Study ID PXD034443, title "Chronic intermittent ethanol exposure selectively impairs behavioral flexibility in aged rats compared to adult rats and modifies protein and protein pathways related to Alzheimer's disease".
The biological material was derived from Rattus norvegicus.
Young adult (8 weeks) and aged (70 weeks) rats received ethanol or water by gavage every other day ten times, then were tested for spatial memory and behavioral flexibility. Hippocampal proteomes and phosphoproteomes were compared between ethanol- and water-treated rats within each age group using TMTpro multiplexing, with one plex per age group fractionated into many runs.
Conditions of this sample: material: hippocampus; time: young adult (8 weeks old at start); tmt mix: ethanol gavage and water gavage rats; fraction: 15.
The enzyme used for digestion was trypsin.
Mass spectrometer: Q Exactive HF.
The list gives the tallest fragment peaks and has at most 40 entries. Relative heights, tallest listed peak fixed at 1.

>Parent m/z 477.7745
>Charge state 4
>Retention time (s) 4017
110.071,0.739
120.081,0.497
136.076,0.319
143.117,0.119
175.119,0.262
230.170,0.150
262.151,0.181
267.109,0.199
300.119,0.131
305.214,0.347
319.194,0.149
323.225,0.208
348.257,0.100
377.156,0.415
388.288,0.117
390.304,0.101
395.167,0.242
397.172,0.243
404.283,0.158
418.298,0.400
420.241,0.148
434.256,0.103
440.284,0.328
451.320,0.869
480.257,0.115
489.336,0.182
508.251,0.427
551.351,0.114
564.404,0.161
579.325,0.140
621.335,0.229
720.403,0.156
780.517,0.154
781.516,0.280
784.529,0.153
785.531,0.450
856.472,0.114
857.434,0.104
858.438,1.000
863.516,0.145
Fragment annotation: 110.071 = imm H, 267.109 = b2, 300.119 = int(PSD), 305.214 = intact tag, 377.156 = b3-H2O, 395.167 = b3, 397.172 = int(DPPS), 451.320 = y1, 480.257 = a4, 508.251 = b4, 564.404 = y2, 621.335 = b5, 720.403 = b6, 863.516 = y5
Interpretation: HEQILVLDPPSDLK[TMTpro]
Probability correct: 0.99
Alternatives: none found
Mods: a TMTpro tag on K14
Chemical formula: C80[13C]7H143N19[15N]2O26
Precursor mass error: +0.0 ppm
Bond coverage: 8 of 13
Protein: Vesicle-associated membrane protein-associated protein A (Vapa, Q9Z270)
Location: 11-24
Protein's organism: Rattus norvegicus
Observed mass: 1907.069 Da
Order taken from the database: H1-E2, L7-P9, P10-D12